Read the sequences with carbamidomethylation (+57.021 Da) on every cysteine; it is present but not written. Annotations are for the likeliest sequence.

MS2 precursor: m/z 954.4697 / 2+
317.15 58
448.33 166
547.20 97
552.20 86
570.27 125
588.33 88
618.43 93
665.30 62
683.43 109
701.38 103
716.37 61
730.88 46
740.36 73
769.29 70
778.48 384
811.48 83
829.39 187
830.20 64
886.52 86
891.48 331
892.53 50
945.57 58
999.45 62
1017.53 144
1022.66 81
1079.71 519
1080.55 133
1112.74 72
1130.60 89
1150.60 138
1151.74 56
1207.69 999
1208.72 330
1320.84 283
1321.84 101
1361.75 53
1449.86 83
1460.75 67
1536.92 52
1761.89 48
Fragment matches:
y(3) +GLK: 317.15
y(4) +M: 448.33
y(5) +V: 547.20
y(6) +A: 618.43
y(7) +C: 778.48
y(8) +I: 891.48
y(9) +M: 1022.66
y(10) +G: 1079.71
y(11) +A: 1150.60
y(12) +G: 1207.69
y(13) +I: 1320.84
y(14) +E: 1449.86
y(15) +S: 1536.92
y(15)^2: 769.29
b(5): 588.33
b(6) +I: 701.38
b(8) +GA: 829.39
b(9) +G: 886.52
b(10) +M: 1017.53
b(11) +I: 1130.60
b(13) +CA: 1361.75
b(14) +V: 1460.75
y(14)-H2O^2: 716.37
b(5)-H2O: 570.27
b(6)-H2O: 683.43
b(7)-H2O: 740.36
b(8)-H2O: 811.48
b(10)-H2O: 999.45
b(11)-H2O: 1112.74
precursor-H2O^2: 945.57
b(8) isotope: 830.20
y(8) isotope: 892.53
y(10) isotope: 1080.55
y(11) isotope: 1151.74
y(12) isotope: 1208.72
y(13) isotope: 1321.84
Sequence: EEISEIGAGMICAVMGLK
Estimated probability: 99%
PTMs: only the fixed ones
Mass error: +2.4 ppm
Intensity explained: 96%
Backbone bonds with an ion: 13 of 17
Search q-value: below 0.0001
Protein: Elongation factor G (fusA, A0A9X5LUN3)
Residues: 366-383
Species: Cutibacterium granulosum
Neutral mass: 1906.925 Da

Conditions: Sample origin: Cutibacterium granulosum DSM 20700. The peptides result from digestion with trypsin. Setup: Orbitrap Fusion Lumos, CID. Fragment tolerance: 0.5 m/z.